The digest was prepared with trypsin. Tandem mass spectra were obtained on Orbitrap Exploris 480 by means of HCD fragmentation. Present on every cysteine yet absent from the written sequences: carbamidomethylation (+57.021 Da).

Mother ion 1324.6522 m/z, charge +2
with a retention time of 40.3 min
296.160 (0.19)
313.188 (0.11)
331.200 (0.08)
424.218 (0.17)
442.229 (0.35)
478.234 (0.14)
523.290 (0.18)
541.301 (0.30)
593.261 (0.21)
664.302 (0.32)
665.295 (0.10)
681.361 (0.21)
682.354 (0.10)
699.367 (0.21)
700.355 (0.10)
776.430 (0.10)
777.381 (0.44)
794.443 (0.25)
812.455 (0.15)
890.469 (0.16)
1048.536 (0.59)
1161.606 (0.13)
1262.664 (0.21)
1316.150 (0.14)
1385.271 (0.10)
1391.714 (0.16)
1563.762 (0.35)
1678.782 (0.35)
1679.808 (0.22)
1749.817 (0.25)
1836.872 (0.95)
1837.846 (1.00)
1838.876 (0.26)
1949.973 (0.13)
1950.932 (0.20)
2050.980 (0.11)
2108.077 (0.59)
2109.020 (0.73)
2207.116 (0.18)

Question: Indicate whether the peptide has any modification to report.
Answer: Yes. To be listed: deamidation on N11.

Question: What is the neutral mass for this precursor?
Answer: 2647.290 Da, i.e. (m/z − 1.00728) × 2.

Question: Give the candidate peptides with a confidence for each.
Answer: EIAQVGTISAN(deam)GDETIGTIIADAMEK
Est. probability: 99%

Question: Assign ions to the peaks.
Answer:
y4 478.234
y5 593.261
y6 664.302
y7 777.381
y8 890.469
y10 1048.536
y11 1161.606
y12 1262.664
y13 1391.714
y15 1563.762
y16 1678.782
y17 1749.817
y18 1836.872
y19 1949.973
y20 2050.980
y22 2207.116
b4 442.229
b5 541.301
b7 699.367
b8 812.455
b3-H2O 296.160
b4-H2O 424.218
b5-H2O 523.290
b7-H2O 681.361
b7-NH3 682.354
b8-H2O 794.443
precursor-NH3++ 1316.150
IAQ internal 313.188